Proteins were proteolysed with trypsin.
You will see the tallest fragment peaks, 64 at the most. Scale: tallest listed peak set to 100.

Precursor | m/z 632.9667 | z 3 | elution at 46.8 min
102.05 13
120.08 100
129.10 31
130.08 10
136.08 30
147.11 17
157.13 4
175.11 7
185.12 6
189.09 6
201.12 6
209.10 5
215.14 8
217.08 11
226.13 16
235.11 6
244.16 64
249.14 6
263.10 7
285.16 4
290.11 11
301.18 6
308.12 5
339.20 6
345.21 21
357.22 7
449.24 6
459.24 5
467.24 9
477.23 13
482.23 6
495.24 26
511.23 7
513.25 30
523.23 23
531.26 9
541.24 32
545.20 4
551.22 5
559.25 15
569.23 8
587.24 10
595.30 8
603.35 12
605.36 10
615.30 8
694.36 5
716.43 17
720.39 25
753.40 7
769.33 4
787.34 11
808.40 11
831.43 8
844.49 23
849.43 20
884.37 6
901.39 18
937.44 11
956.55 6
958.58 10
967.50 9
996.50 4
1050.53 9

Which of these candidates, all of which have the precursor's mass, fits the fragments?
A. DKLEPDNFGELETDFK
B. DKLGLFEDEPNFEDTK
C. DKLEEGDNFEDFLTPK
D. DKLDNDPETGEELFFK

Candidate C, DKLEEGDNFEDFLTPK. A count of matched b and y ions gives 2 for A, 2 for B, 10 for C and 2 for D.

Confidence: 0.99
Assigned peaks: immonium E at 102.05, immonium F at 120.08, y1 at 147.11, b3-H2O at 339.20, y3 at 345.21, b3 at 357.22, int. DFLT at 477.23, y5 at 605.36, b5 at 615.30, y6 at 720.39, b7-H2O at 769.33, b7 at 787.34, y7-H2O at 831.43, y7 at 849.43, b8-NH3 at 884.37, b8 at 901.39, y8 at 996.50